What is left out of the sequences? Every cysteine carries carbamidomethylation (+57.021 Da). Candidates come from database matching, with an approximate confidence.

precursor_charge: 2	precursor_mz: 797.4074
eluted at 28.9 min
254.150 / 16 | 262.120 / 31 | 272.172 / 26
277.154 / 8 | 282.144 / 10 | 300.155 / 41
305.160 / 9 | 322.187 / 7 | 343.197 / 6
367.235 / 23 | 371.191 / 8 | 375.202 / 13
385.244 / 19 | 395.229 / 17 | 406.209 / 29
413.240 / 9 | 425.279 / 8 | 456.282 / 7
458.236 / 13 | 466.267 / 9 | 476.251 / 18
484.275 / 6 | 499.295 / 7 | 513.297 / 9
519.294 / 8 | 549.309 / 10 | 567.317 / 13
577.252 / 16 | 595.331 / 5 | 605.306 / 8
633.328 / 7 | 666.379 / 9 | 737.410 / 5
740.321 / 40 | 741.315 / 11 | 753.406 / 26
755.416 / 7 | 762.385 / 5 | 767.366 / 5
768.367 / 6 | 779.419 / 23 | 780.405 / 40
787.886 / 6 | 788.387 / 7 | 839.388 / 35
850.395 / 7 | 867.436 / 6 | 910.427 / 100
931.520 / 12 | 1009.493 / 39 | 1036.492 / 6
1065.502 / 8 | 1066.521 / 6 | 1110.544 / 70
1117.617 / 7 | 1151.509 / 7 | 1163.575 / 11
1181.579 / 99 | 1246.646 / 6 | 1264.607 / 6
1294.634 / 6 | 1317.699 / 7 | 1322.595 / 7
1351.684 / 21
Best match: ELGIATVAVYSEADR, confident
PTMs: none
Calculated mass: 1592.8046 Da
Matched intensity: 54%
Backbone bonds with an ion: 9 of 14
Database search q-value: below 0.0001
Protein match: Propionyl-CoA carboxylase, alpha subunit (pccA, Q1DDA2)
Protein positions: 25-39
Neutral mass: 1592.800 Da
Stretches of unproven order: E1-L2, S11-R15
Fragment matches: 910.427 y(8); 1181.579 y(11); 1110.544 y(10); 300.155 b(3); 740.321 y(6); 1009.493 y(9); 839.388 y(7); 1351.684 y(13); 385.244 a(4); 395.229 b(4)-H2O; 577.252 y(5); 567.317 b(6)-H2O; 1163.575 y(11)-H2O; 282.144 b(3)-H2O; 466.267 b(5)-H2O; 666.379 b(7)-H2O; 413.240 b(4); 456.282 a(5); 343.197 int GIAT; 484.275 b(5)

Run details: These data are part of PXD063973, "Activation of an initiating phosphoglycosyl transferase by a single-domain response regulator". Sample organism: Myxococcus xanthus DK 1622. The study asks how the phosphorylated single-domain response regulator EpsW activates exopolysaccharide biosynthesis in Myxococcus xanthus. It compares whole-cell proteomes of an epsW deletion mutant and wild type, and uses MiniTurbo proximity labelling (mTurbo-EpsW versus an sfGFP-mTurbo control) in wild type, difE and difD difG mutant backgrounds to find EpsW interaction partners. Experimental condition: strain: DK1622 background; material: cells. Protease used: trypsin. Instrument: Orbitrap Exploris 480; fragmentation: HCD.